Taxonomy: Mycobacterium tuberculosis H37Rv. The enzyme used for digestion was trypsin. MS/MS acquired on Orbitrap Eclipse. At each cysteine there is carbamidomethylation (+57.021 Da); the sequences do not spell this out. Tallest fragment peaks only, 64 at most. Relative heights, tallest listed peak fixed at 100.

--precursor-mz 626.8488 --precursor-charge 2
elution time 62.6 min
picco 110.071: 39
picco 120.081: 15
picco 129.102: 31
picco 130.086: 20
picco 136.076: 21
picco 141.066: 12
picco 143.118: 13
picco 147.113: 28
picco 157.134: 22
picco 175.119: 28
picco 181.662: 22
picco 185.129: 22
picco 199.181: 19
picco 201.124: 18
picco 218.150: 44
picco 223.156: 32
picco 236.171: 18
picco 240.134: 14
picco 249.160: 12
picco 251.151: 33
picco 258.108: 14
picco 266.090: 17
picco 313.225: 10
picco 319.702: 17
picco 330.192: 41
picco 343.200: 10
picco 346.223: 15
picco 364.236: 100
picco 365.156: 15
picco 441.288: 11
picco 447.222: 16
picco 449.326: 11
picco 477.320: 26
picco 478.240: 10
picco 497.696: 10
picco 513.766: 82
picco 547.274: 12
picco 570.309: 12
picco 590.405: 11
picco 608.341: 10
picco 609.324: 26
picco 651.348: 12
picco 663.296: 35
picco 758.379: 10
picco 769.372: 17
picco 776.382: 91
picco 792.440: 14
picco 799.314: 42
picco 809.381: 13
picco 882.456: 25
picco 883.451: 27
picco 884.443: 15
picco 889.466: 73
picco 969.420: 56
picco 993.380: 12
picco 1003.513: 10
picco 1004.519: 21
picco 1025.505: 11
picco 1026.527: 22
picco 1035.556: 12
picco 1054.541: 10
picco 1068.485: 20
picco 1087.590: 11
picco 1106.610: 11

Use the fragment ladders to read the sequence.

The 2+ precursor at m/z 626.8488 corresponds to a neutral mass of 1251.683 Da.

y series read C-terminus first; origin at water plus a proton (19.018):
y1 147.113: +128.095 = K
y2 218.150: +71.037 = A
y4 447.222: +229.072 = possibly D + N (order not shown)
y6 663.296: +216.074 = possibly D + T, or E + S (order not shown)
y7 776.382: +113.086 = L/I
y8 889.466: +113.084 = L/I
y9 1026.527: +137.061 = H
MH+ minus the last y ion: 226.16 = a gap consistent with L/I + L/I

b ladder (N-terminus first), start = proton (1.007):
b 364.236: +363.229 = an unread stretch
b 477.320: +113.084 = L/I
b 590.405: +113.085 = L/I
b 1035.556: +445.151 = an unread stretch
Interval from the last b ion to the full peptide (MH+ less H2O): 199.12 = possibly A + K (order not shown)

These steps get as far as <226.16>HLL<216.074><229.072>AK, leaving the gaps open. L stands for leucine or isoleucine, which have the same mass.

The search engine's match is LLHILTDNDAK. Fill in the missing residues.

The gap of 226.16 is LL, calculated 226.168.
The gap of 216.074 is TD, calculated 216.075.
The gap of 229.072 is ND, calculated 229.070.
The peptide's calculated mass is 1251.682 Da.

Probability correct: 99%
Ions assigned:
| m/z | ion |
|---|---|
| 110.071 | immonium H |
| 129.102 | y1-18 |
| 130.086 | y1-17 |
| 147.113 | y1 |
| 199.181 | a2 |
| 201.124 | y2-17 |
| 218.150 | y2 |
| 223.156 | int(LH-28) |
| 251.151 | int(LH) |
| 364.236 | b3 |
| 447.222 | y4 |
| 449.326 | a4 |
| 477.320 | b4 |
| 513.766 | y9^2+ |
| 570.309 | y10^2+ |
| 590.405 | b5 |
| 663.296 | y6 |
| 776.382 | y7 |
| 889.466 | y8 |
| 1026.527 | y9 |
| 1035.556 | b9 |